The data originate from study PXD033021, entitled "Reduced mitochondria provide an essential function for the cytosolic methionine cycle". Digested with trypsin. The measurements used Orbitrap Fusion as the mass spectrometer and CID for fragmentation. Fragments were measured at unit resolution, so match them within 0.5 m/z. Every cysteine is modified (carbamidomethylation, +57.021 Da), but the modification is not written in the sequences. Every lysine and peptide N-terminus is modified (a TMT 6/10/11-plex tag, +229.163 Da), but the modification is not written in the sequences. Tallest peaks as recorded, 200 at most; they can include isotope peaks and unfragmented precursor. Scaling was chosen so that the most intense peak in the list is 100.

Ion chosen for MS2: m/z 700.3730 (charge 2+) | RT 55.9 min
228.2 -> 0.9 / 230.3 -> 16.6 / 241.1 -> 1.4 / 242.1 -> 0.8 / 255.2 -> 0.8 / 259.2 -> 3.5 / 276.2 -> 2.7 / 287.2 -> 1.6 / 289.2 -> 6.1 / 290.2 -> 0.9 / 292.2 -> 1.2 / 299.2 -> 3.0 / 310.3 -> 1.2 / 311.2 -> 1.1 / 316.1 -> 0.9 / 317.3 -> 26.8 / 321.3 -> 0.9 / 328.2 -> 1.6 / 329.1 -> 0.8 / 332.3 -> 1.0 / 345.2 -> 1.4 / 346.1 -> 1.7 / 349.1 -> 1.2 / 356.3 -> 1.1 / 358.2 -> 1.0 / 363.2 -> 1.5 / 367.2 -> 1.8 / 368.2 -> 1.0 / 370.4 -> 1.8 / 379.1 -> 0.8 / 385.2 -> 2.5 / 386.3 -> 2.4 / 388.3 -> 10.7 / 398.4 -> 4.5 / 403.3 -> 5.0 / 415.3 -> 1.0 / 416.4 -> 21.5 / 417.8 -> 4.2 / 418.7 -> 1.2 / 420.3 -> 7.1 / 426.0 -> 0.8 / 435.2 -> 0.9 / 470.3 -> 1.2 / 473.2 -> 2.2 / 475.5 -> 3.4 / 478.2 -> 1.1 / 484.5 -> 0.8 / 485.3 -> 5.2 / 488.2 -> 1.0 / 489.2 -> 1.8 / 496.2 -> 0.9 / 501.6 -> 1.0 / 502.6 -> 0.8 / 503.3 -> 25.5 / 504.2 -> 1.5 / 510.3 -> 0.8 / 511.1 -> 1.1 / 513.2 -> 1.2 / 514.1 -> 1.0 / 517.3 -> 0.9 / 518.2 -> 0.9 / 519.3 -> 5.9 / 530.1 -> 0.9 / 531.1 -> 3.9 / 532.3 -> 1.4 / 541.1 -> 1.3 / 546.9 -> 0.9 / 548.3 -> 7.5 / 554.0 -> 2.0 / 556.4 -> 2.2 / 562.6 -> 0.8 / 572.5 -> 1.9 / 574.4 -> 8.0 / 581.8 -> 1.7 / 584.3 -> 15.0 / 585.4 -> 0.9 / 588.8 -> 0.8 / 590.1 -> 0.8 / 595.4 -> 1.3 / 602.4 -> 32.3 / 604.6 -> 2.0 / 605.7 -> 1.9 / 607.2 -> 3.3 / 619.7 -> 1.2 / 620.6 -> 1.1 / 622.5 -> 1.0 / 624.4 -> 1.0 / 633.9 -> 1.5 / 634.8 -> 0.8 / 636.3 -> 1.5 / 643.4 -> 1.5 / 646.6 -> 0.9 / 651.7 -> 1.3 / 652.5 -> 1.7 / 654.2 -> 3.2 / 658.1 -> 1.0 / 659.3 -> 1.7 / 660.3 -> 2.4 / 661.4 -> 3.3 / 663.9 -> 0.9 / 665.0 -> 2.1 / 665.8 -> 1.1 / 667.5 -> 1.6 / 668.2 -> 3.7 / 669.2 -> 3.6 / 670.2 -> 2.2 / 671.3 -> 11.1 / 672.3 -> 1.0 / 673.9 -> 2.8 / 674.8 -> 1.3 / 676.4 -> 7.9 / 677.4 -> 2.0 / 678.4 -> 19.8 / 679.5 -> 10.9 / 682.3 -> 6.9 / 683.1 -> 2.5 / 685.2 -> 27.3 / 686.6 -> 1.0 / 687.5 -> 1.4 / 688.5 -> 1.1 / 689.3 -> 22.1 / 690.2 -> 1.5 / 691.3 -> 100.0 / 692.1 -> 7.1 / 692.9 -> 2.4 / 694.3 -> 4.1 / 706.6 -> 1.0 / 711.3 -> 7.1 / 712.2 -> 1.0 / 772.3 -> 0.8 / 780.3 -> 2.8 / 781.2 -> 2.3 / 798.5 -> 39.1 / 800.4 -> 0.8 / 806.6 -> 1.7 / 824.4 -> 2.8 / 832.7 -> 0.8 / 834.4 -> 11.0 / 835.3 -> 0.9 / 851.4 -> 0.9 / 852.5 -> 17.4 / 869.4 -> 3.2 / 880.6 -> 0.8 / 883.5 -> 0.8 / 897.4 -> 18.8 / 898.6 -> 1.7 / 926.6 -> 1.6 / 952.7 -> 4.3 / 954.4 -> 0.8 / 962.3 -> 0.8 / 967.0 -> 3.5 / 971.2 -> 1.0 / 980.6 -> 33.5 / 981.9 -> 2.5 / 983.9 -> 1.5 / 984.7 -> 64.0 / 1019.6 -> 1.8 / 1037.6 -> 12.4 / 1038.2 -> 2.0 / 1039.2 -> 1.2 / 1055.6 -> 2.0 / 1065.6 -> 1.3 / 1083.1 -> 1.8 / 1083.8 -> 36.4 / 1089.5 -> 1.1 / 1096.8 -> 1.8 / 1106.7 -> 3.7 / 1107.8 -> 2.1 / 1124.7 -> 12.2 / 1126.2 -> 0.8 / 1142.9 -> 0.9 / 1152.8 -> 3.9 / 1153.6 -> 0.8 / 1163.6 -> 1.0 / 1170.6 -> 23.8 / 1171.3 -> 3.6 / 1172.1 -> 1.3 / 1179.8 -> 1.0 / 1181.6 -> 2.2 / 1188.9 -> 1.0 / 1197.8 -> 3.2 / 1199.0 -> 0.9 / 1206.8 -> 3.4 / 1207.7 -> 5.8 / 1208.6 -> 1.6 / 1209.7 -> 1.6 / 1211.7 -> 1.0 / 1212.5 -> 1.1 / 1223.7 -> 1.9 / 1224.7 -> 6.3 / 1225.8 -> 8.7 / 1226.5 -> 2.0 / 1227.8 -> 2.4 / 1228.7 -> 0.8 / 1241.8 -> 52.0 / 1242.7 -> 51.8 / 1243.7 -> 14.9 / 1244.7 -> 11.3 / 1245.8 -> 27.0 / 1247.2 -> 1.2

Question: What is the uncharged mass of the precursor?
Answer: Mass (neutral) 1398.731 Da, computed as (m/z − 1.00728) × 2.

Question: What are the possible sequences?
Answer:
#1 SVSVSYQGSTR, probability 99%

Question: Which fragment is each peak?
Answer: 259.2 [y2-17] | 276.2 [y2] | 289.2 [a1] | 317.3 [b1] | 388.3 [a2] | 398.4 [b2-18] | 403.3 [y4-17] | 416.4 [b2] | 420.3 [y4] | 485.3 [b3-18] | 503.3 [b3] | 504.2 [b3+i] | 548.3 [y5] | 574.4 [a4] | 584.3 [b4-18] | 585.4 [b4-18+i] | 602.4 [b4] | 661.4 [a5] | 689.3 [b5] | 690.2 [b5+i] | 691.3 [p-18(2+)] | 798.5 [y7] | 852.5 [b6] | 897.4 [y8] | 898.6 [y8+i] | 980.6 [b7] | 984.7 [y9] | 1037.6 [b8] | 1083.8 [y10] | 1106.7 [b9-18] | 1124.7 [b9] | 1207.7 [b10-18] | 1208.6 [b10-18+i] | 1225.8 [b10]

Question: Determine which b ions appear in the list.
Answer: b1, b2, b3, b4, b5, b6, b7, b8, b9 and b10.